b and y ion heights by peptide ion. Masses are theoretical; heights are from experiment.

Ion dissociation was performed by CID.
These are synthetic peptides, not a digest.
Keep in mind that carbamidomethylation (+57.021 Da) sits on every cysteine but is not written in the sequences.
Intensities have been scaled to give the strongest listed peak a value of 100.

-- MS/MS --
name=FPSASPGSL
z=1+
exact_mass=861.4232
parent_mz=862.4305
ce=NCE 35
M/Z  Abundance  label
245.128  1  b2
276.155  1  y3
332.160  3  b3
373.208  91  y4
403.198  6  b4
460.240  43  y5
490.230  100  b5
531.277  3  y6
587.282  7  b6
618.309  4  y7
644.304  12  b7
715.362  22  y8
731.336  27  b8

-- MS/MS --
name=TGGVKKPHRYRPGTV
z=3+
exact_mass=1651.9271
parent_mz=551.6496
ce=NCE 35
M/Z  Abundance  label
159.076  1  b2
216.098  6  b3
219.134  1  y2
276.155  1  y3
315.166  6  b4
373.208  2  y4
403.238  1  b8²⁺
424.741  3  y7²⁺
443.261  1  b5
481.288  2  b9²⁺
529.309  6  y5
541.796  26  y9²⁺
562.820  1  b10²⁺
571.356  2  b6
605.844  43  y10²⁺
640.870  4  b11²⁺
668.409  1  b7
669.891  100  y11²⁺
692.373  3  y6
719.425  14  y12²⁺
747.936  19  y13²⁺
776.447  10  y14²⁺
805.468  1  b8

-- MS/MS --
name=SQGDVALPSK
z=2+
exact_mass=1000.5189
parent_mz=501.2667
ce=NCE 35
M/Z  Abundance  label
147.113  1  y1
216.098  28  b2
234.145  2  y2
258.163  1  y5²⁺
273.119  2  b3
331.198  76  y3
365.211  1  y7²⁺
388.146  8  b4
444.282  19  y4
457.751  3  y9²⁺
487.215  10  b5
515.319  21  y5
558.252  10  b6
614.387  11  y6
671.336  45  b7
729.414  7  y7
768.389  2  b8
786.436  100  y8
855.421  2  b9
914.494  1  y9

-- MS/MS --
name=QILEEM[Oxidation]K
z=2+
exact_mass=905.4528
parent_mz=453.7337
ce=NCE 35
M/Z  Abundance  label
147.113  2  y1
242.150  14  b2
294.148  15  y2
333.162  78  y5²⁺
355.234  3  b3
389.704  1  y6²⁺
423.191  70  y3
484.277  2  b4
552.233  100  y4
613.319  4  b5
665.317  56  y5
760.355  3  b6
778.401  1  y6

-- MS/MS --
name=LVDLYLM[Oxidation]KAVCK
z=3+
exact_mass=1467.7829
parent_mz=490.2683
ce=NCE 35
M/Z  Abundance  label
147.113  1  y1
213.160  7  b2
239.128  1  y4²⁺
303.176  1  y5²⁺
307.143  1  y2
328.187  1  b3
376.693  1  y6²⁺
406.212  1  y3
433.235  1  y7²⁺
441.271  1  b4
477.249  1  y4
514.767  3  y8²⁺
532.296  1  b9²⁺
571.309  4  y9²⁺
581.831  1  b10²⁺
604.334  1  b5
605.344  1  y5
628.823  100  y10²⁺
661.846  1  b11²⁺
678.357  8  y11²⁺
717.418  1  b6
752.379  1  y6
864.454  1  b7
865.463  1  y7
992.549  1  b8
1028.527  1  y8
1063.586  1  b9
1162.654  1  b10

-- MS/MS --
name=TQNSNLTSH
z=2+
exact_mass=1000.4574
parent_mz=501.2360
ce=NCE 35
M/Z  Abundance  label
156.077  13  y1
229.124  2  y4²⁺
230.114  40  b2
243.109  5  y2
286.145  1  y5²⁺
344.156  21  y3
386.683  3  y7²⁺
431.188  6  b4
450.712  11  y8²⁺
457.241  12  y4
545.231  3  b5
571.283  10  y5
658.315  25  y6
759.363  2  b7
772.358  100  y7
846.395  8  b8

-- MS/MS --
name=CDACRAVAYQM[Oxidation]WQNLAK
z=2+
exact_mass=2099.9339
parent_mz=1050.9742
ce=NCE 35
M/Z  Abundance  label
331.234  2  y3
347.102  1  b3
445.277  9  y4
507.133  1  b4
534.224  1  b9²⁺
573.336  4  y5
598.253  1  b10²⁺
599.290  1  y9²⁺
634.808  1  y10²⁺
663.234  10  b5
671.771  2  b11²⁺
684.342  1  y11²⁺
734.271  7  b6
759.415  8  y6
764.810  3  b12²⁺
797.912  2  y13²⁺
828.839  3  b13²⁺
833.339  46  b7
877.927  6  y14²⁺
885.861  9  b14²⁺
904.376  41  b8
906.450  9  y7
913.445  100  y15²⁺
942.403  21  b15²⁺
970.959  8  y16²⁺
977.922  12  b16²⁺
1034.509  18  y8
1067.440  28  b9
1195.498  27  b10
1197.572  11  y9
1268.609  18  y10
1342.534  11  b11
1367.678  3  y11
1438.715  4  y12
1528.613  11  b12
1594.816  1  y13
1656.672  9  b13
1754.847  1  y14
1770.714  2  b14
1825.884  1  y15
1883.799  5  b15
1954.836  2  b16

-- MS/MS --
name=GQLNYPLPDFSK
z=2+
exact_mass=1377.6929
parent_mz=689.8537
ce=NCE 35
M/Z  Abundance  label
186.087  1  b2
234.145  2  y2
299.171  5  b3
381.213  4  y3
402.219  1  y7²⁺
413.214  6  b4
483.750  1  y8²⁺
496.240  3  y4
576.278  47  b5
593.293  42  y5
597.314  11  y10²⁺
661.343  4  y11²⁺
673.330  3  b6
706.377  3  y6
786.414  17  b7
803.430  100  y7
883.467  1  b8
966.493  22  y8
998.494  2  b9
1080.536  19  y9
1145.563  4  b10
1193.620  9  y10
1232.595  2  b11

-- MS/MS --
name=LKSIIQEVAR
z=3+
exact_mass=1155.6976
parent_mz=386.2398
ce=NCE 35
M/Z  Abundance  label
173.116  8  y3²⁺
175.119  14  y1
237.637  3  y4²⁺
242.186  34  b2
246.156  35  y2
278.197  13  b5²⁺
301.666  48  y5²⁺
329.218  16  b3
342.226  69  b6²⁺
345.224  41  y3
358.208  26  y6²⁺
406.747  12  b7²⁺
442.302  29  b4
456.282  13  b8²⁺
458.267  17  y8²⁺
474.267  100  y4
491.800  1  b9²⁺
522.314  22  y9²⁺
555.386  33  b5
602.326  28  y5
683.445  5  b6
715.410  3  y6
812.488  3  b7
911.556  1  b8
915.526  1  y8

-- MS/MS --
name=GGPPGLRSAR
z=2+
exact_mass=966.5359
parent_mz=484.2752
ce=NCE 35
M/Z  Abundance  label
175.119  56  y1
212.103  19  b3
246.156  8  y2
301.690  3  y5²⁺
309.156  8  b4
330.201  2  y6²⁺
333.188  32  y3
361.701  7  b8²⁺
366.177  8  b5
378.727  10  y7²⁺
397.219  63  b9²⁺
427.254  81  y8²⁺
455.764  20  y9²⁺
479.261  6  b6
489.289  1  y4
602.373  4  y5
635.362  21  b7
659.395  8  y6
722.394  15  b8
756.448  25  y7
793.432  100  b9
853.500  1  y8

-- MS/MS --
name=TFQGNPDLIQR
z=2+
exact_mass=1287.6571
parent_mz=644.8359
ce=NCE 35
M/Z  Abundance  label
249.123  5  b2
303.178  14  y2
322.690  1  y5²⁺
371.216  4  y6²⁺
377.182  5  b3
416.262  15  y3
428.238  1  y7²⁺
434.203  4  b4
520.778  58  y9²⁺
529.346  9  y4
548.246  20  b5
594.312  5  y10²⁺
645.299  1  b6
741.425  100  y6
760.326  3  b7
855.468  14  y7
873.410  4  b8
912.490  46  y8
986.494  7  b9
1040.548  16  y9
1114.553  4  b10
1187.617  1  y10